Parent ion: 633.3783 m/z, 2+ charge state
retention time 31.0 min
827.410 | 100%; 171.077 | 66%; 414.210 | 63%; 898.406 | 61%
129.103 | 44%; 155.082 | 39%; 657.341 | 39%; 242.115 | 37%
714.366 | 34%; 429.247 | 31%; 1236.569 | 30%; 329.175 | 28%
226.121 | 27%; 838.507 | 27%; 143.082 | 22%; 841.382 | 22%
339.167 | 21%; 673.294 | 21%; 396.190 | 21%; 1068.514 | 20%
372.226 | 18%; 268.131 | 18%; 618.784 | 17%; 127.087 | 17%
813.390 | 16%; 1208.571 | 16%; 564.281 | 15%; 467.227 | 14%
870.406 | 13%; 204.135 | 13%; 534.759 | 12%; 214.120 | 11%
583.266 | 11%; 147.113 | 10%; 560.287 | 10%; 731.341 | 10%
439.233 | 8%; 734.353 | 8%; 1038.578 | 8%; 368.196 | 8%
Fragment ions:
129.103 y1-H2O
147.113 y1
838.507 y8
1038.578 y10
Candidate peptides:
1. KVEAPPPTIVSK (probable, 90%)
PTMs: none | Chemical formula: C58H100N14O17 | Calculated mass: 1264.7391 Da | Matched intensity: 9% | Backbone bonds with an ion: 3 of 11 | Species: Pogona vitticeps | Observed mass: 1264.742 Da

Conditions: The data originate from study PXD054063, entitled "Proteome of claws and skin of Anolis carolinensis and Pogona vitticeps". Species in the dataset: Anolis carolinensis and Pogona vitticeps. Conditions of this sample: material: back skin. The sample was digested using trypsin. Acquisition: HCD on Orbitrap Exploris 480.